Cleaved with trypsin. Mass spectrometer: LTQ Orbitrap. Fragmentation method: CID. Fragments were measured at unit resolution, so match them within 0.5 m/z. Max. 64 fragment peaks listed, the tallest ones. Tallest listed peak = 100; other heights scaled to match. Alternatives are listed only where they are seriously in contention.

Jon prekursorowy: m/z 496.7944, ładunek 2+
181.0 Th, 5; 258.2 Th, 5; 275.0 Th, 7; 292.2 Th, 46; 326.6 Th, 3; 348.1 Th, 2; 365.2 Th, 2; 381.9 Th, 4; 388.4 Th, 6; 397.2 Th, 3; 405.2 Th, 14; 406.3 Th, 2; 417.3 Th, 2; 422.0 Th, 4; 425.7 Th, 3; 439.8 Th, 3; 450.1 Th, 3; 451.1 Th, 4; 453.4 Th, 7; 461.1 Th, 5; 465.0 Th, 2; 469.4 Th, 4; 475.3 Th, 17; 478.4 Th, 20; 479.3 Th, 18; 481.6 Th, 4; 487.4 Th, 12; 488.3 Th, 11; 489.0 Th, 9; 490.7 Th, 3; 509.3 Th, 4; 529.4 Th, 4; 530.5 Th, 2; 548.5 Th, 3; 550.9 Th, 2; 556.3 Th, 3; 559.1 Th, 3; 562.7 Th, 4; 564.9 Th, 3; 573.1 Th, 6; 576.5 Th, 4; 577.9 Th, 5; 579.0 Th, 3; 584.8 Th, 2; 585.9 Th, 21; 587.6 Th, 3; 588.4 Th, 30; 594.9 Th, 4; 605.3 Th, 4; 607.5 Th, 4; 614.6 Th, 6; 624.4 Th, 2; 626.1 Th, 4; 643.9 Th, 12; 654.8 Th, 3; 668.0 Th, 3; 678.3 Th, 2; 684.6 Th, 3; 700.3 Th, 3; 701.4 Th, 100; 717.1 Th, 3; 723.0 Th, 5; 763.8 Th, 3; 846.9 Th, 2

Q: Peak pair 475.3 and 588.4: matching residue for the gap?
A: Observed 113.1, residue mass 113.1, matched to leucine or isoleucine (L/I).

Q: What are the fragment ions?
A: y4 at 475.3, y5 +L at 588.4, y6 +I at 701.4, b2 +YQ at 292.2, b3 +I at 405.2, b5 +LS at 605.3, y2-NH3 at 258.2, b6-H2O at 700.3, b3 isotope at 406.3

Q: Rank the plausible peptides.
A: YQILSIQK
Match confidence: 99%
Not ruled out: none found

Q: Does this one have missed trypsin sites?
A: No site was missed.

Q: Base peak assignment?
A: That's y6 at m/z 701.4, in other words the last 6 residues (ILSIQK), charge 1+.

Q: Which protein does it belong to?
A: Serine-type D-Ala-D-Ala carboxypeptidase (pbpX2, F9UPY0), residues 118 to 125.

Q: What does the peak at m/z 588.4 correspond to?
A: The ion at m/z 588.4 is y5, corresponding to the last 5 residues (LSIQK), charge 1+.